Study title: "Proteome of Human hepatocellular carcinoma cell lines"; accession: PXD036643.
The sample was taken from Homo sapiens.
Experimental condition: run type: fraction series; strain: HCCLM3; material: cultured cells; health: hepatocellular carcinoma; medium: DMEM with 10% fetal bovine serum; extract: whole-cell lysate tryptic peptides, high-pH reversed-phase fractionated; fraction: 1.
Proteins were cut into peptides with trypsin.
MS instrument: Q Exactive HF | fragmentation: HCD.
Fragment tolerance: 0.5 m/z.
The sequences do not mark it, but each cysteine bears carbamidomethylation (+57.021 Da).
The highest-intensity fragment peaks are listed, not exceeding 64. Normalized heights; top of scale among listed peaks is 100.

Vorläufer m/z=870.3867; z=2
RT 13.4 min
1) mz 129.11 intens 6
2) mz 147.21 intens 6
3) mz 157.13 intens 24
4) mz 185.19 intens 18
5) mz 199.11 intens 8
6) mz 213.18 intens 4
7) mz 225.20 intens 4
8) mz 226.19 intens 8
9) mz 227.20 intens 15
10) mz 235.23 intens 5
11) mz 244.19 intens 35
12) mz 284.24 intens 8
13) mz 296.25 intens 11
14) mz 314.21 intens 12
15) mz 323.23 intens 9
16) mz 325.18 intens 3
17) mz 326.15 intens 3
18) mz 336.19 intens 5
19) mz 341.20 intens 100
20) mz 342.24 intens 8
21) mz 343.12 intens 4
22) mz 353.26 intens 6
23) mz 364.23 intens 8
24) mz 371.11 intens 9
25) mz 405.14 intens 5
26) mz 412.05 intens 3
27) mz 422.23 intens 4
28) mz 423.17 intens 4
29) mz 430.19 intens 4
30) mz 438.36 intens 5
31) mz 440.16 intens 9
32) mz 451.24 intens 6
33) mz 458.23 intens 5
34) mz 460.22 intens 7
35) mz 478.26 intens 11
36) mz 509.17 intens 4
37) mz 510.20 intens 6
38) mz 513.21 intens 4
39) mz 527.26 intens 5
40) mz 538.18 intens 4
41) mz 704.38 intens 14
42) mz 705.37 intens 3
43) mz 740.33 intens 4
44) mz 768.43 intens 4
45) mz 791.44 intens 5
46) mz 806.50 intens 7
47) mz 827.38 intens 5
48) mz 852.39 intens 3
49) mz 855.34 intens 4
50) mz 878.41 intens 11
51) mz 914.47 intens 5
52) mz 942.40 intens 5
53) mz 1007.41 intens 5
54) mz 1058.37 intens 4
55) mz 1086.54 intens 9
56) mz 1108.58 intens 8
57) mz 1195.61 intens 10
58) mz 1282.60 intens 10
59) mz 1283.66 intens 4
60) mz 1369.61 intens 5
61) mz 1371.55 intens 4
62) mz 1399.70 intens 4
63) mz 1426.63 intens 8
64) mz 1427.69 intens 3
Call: SPEGSSSTESSPEHPPK [0.99]
PTMs: none
Elemental formula: C71H110N20O31
Calculated monoisotopic mass: 1738.7646 Da
Precursor mass error: -3.3 ppm
Bond coverage: 14 of 16
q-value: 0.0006
Taxon: Homo sapiens
Precursor neutral mass: 1738.759 Da
Termini: one end was not made by the enzyme
What each peak is:
1) mz 129.11 intens 6 y1-H2O
2) mz 147.21 intens 6 y1
3) mz 157.13 intens 24 a2
4) mz 185.19 intens 18 b2
5) mz 199.11 intens 8 ?
6) mz 213.18 intens 4 ?
7) mz 225.20 intens 4 ?
8) mz 226.19 intens 8 y2-H2O
9) mz 227.20 intens 15 y2-NH3
10) mz 235.23 intens 5 ?
11) mz 244.19 intens 35 y2
12) mz 284.24 intens 8 ?
13) mz 296.25 intens 11 b3-H2O
14) mz 314.21 intens 12 b3
15) mz 323.23 intens 9 y3-H2O
16) mz 325.18 intens 3 ?
17) mz 326.15 intens 3 ?
18) mz 336.19 intens 5 ?
19) mz 341.20 intens 100 y3
20) mz 342.24 intens 8 ?
21) mz 343.12 intens 4 ?
22) mz 353.26 intens 6 b4-H2O
23) mz 364.23 intens 8 ?
24) mz 371.11 intens 9 b4
25) mz 405.14 intens 5 ?
26) mz 412.05 intens 3 ?
27) mz 422.23 intens 4 ?
28) mz 423.17 intens 4 ?
29) mz 430.19 intens 4 a5
30) mz 438.36 intens 5 ?
31) mz 440.16 intens 9 b5-H2O
32) mz 451.24 intens 6 ?
33) mz 458.23 intens 5 b5
34) mz 460.22 intens 7 y4-H2O
35) mz 478.26 intens 11 y4
36) mz 509.17 intens 4 ?
37) mz 510.20 intens 6 ?
38) mz 513.21 intens 4 ?
39) mz 527.26 intens 5 b6-H2O
40) mz 538.18 intens 4 ?
41) mz 704.38 intens 14 y6
42) mz 705.37 intens 3 y6 iso1
43) mz 740.33 intens 4 ?
44) mz 768.43 intens 4 ?
45) mz 791.44 intens 5 y7
46) mz 806.50 intens 7 ?
47) mz 827.38 intens 5 ?
48) mz 852.39 intens 3 ?
49) mz 855.34 intens 4 ?
50) mz 878.41 intens 11 y8
51) mz 914.47 intens 5 ?
52) mz 942.40 intens 5 ?
53) mz 1007.41 intens 5 y9
54) mz 1058.37 intens 4 ?
55) mz 1086.54 intens 9 ?
56) mz 1108.58 intens 8 y10
57) mz 1195.61 intens 10 y11
58) mz 1282.60 intens 10 y12
59) mz 1283.66 intens 4 y12 iso1
60) mz 1369.61 intens 5 y13
61) mz 1371.55 intens 4 a14
62) mz 1399.70 intens 4 b14
63) mz 1426.63 intens 8 y14
64) mz 1427.69 intens 3 y14 iso1